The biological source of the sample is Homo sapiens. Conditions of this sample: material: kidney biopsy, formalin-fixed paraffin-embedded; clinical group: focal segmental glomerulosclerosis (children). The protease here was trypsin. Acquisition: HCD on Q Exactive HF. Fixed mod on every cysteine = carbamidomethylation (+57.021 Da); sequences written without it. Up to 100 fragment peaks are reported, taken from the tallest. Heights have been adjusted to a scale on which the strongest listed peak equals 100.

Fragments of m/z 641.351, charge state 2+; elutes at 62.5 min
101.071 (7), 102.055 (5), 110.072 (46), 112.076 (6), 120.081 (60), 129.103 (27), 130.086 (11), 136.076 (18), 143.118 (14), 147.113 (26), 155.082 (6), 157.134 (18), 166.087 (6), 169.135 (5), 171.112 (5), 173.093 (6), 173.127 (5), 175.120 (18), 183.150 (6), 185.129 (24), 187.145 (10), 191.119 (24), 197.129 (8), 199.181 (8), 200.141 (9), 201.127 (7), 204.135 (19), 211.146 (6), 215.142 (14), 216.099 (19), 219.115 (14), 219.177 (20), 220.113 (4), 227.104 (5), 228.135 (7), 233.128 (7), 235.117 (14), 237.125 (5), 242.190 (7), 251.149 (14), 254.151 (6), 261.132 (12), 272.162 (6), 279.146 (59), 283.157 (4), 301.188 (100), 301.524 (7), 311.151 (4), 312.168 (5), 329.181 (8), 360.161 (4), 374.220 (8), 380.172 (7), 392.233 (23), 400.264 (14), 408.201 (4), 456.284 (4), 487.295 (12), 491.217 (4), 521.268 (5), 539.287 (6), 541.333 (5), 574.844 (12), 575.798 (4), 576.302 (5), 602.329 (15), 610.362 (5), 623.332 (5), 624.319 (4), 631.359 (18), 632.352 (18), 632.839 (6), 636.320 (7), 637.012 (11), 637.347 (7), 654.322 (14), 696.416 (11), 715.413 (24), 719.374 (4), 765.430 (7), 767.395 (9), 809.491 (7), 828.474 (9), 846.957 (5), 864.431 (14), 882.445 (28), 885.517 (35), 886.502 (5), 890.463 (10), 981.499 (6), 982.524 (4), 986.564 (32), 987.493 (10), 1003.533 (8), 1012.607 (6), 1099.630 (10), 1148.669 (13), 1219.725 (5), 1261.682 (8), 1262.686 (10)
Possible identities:
* (+27.99)-IHLFDIDVPGK	leaning, 80%
Assignments: 147.11 y1; 204.14 y2; 301.19 y3; 890.46 y8; 1003.53 y9; 279.15 b2; 392.23 b3; 539.29 b4; 654.32 b5; 767.40 b6; 882.45 b7; 981.50 b8; 129.10 y1-H2O; 130.09 y1-NH3; 610.36 y6-H2O; 261.13 b2-H2O; 374.22 b3-H2O; 636.32 b5-H2O; 864.43 b7-H2O; 251.15 a2; 632.35 prec-H2O++; 632.84 prec-NH3++; 155.08 internal PG; 169.14 internal VP-CO; 197.13 internal VP; 254.15 internal VPG; 491.22 internal FDID; 110.07 immonium H; 120.08 immonium F